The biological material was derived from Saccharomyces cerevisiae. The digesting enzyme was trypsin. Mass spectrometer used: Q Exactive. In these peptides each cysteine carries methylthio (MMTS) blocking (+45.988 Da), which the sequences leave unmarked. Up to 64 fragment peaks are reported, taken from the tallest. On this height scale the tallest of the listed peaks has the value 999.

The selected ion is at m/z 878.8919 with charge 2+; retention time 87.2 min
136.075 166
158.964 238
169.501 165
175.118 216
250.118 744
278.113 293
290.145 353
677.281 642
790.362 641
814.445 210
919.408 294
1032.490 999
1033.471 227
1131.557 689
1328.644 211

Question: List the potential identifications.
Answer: NYSNM[+15.9949]VLELNASDDR - 99%

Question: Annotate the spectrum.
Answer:
136.075	Imm-Y
175.118	y1
250.118	a2
278.113	b2
290.145	y2
677.281	y6
790.362	y7
919.408	y8
1032.490	y9
1131.557	y10
1328.644	y12-CH4SO

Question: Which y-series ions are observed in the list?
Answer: y1, y2, y6, y7, y8, y9 and y10.

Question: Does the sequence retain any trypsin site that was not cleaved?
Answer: No missed cleavages.